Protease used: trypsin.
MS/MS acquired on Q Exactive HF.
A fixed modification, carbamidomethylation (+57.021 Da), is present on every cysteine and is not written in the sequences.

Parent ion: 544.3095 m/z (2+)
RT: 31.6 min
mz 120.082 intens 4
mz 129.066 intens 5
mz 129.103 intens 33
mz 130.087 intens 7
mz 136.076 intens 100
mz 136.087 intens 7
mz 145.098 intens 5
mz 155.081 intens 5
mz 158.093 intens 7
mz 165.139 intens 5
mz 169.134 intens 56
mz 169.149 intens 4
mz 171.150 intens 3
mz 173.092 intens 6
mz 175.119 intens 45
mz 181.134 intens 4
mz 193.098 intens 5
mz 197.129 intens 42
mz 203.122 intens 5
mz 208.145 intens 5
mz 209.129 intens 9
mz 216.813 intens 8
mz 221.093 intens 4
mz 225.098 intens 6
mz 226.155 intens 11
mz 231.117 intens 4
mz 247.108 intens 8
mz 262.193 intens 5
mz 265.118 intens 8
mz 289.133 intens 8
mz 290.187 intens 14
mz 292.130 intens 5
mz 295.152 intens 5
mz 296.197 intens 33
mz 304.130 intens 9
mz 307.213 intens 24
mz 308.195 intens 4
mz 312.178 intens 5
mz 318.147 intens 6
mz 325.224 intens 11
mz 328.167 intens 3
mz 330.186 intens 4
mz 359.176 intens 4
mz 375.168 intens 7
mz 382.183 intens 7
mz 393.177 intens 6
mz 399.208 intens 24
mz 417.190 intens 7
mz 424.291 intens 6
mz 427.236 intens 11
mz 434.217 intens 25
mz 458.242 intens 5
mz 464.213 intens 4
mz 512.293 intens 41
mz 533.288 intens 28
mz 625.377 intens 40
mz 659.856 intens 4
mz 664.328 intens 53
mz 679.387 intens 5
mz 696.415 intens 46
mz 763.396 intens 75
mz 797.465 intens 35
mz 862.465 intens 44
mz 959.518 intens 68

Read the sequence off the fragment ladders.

In neutral form, the 2+ precursor at m/z 544.3095 has a mass of 1086.604 Da.

The y series goes from the C-terminus, and its starting value is water plus a proton (19.018):
y1 175.119: +156.101 = R
y ion 434.217: +259.098 = a gap that could be C(+57.02) + V, or M + Q
y ion 533.288: +99.071 = V
y ion 664.328: +131.040 = M
y ion 763.396: +99.068 = V
y ion 862.465: +99.069 = V
y ion 959.518: +97.053 = P
Whole peptide (MH+) minus the last y ion: 128.09 = K

In the b series, reading runs from the N-terminus and begins at a proton (1.007):
b2 226.155: +225.148 = a gap that could be K + P
b3 325.224: +99.069 = V
b4 424.291: +99.067 = V

These steps get as far as KPVVMV<gap 259.098>R, leaving the gaps open.

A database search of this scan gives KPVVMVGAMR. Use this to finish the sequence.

Gap 259.098 -> GAM (259.099)
Its calculated mass is 1086.604 Da, and the precursor gives 1086.604.

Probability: 99%
Peak labels: y1+ 175.119, y4+ 434.217, y5+ 533.288, y6+ 664.328, y7+ 763.396, y8+ 862.465, y9+ 959.518, b2+ 226.155, b3+ 325.224, b4+ 424.291, y1-NH3+ 158.093, y2-NH3+ 289.133, y4-NH3+ 417.190, b2-H2O+ 208.145, b2-NH3+ 209.129, b3-H2O+ 307.213, b3-NH3+ 308.195, internal-PVV 296.197, internal-VVM 330.186, internal-MVGA 359.176, internal-PVVM 427.236